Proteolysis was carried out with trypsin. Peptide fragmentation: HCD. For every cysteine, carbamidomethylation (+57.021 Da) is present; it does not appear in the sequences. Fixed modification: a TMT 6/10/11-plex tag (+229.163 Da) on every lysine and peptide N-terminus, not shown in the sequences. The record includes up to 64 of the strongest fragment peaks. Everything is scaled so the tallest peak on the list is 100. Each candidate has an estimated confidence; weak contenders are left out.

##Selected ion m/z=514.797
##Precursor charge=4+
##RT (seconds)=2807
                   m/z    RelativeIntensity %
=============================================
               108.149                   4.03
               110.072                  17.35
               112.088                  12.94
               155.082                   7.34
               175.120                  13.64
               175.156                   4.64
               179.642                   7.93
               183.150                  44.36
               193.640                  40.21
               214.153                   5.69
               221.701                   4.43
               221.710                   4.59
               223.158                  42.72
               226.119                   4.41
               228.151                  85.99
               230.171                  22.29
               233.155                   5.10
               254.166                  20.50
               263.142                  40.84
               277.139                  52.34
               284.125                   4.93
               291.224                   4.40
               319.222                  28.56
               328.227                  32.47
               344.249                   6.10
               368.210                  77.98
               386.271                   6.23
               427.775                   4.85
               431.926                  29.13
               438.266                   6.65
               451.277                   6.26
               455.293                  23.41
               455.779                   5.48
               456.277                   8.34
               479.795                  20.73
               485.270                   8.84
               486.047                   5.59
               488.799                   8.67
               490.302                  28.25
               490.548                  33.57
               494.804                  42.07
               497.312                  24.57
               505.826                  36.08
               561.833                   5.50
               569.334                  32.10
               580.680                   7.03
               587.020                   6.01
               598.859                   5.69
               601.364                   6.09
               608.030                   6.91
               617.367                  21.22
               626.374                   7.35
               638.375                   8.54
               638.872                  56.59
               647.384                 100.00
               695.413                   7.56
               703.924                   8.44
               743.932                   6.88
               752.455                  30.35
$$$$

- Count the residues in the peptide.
  The peptide is 13 residues long.

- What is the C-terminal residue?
  R, arginine.

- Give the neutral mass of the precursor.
  Neutral mass: 2055.159 Da; formula: (m/z − 1.00728) × 4.

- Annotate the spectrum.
  647.384,y9^2+
228.151,b2-H3PO4^2+
638.872,y9-NH3^2+
277.139,b2^2+
193.640,b1^2+
505.826,y6^2+
752.455,y11^2+
431.926,y9^3+
490.302,prec-H3PO4^4+
497.312,y6-NH3^2+
455.293,b2-H3PO4
230.171,cleaved tag
175.120,y1
112.088,imm. R-NH3
638.375,y9-H2O^2+
703.924,y10^2+
695.413,y10-NH3^2+
155.082,int PG
386.271,b1
598.859,y8^2+
561.833,y7-NH3^2+
284.125,int PGE
226.119,int PQ

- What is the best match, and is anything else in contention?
  1. RS[Phospho]PLPGEPQRPKR (confidence 99%)

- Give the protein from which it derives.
  DNA fragmentation factor subunit alpha (Dffa, O54786), residues 313 to 325.

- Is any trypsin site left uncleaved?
  Missed after R1 and K12; count 2.